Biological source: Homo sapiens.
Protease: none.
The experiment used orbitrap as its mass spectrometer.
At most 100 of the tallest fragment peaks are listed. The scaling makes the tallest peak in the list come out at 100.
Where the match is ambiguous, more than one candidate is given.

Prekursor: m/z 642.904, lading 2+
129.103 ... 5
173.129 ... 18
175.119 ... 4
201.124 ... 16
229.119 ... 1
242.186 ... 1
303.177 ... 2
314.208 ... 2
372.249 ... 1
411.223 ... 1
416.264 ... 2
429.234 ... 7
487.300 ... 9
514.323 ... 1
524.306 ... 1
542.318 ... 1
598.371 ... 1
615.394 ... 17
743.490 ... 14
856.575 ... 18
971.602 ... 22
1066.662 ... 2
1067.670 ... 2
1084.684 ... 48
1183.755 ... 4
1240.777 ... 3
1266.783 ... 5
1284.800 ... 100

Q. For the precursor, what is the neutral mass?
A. 1283.793 Da, which is the difference m/z − 1.00728 multiplied by 2.

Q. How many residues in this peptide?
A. Residue count: 11.

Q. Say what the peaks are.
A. 173.129 (a2); 175.119 (y1); 201.124 (b2); 229.119 (internal-LD); 242.186 (internal-LK); 303.177 (y2); 314.208 (b3); 372.249 (y6(2+)); 411.223 (b4-18); 416.264 (y3); 429.234 (b4); 487.300 (y4); 514.323 (a5); 524.306 (b5-18); 542.318 (b5); 598.371 (y5-17); 615.394 (y5); 743.490 (y6); 856.575 (y7); 971.602 (y8); 1084.684 (y9); 1183.755 (y10); 1284.800 (precursor)

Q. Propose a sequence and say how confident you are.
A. TVLDLKKAIQR
ID confidence: firm